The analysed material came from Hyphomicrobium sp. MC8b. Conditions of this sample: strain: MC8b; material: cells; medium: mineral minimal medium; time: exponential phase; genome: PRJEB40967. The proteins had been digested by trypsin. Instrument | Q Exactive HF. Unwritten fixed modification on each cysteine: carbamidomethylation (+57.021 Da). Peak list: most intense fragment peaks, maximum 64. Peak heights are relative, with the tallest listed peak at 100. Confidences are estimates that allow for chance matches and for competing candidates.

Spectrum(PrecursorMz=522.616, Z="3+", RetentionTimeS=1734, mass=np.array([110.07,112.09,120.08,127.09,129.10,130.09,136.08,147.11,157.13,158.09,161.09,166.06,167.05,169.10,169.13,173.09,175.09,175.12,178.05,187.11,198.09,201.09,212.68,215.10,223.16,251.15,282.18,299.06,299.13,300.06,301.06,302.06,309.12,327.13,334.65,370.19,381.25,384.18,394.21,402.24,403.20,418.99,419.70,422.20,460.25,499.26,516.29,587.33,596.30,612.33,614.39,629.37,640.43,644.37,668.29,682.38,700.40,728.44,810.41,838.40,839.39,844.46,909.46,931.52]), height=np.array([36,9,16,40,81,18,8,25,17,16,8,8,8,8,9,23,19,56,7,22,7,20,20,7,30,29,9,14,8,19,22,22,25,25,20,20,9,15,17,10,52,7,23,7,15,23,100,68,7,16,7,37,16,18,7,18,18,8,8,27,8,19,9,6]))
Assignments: 110.07 is H immonium, 112.09 is R-NH3 immonium, 158.09 is y1-NH3, 175.09 is a2, 175.12 is y1, 334.65 is b6^2, 384.18 is b7^2, 402.24 is y4, 419.70 is b8^2, 499.26 is y5-NH3, 516.29 is y5, 629.37 is y6, 668.29 is b6, 682.38 is y13^2, 728.44 is y7, 810.41 is a8, 838.40 is b8
ID: AMGHRDVAVLNGGLR
Match confidence: 0.99
Competing matches: none close
Formula: C65H112N24O19S
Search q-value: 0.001
Source protein: Sulfurtransferase (SAMN04488557_2105, A0A1I7NGG5)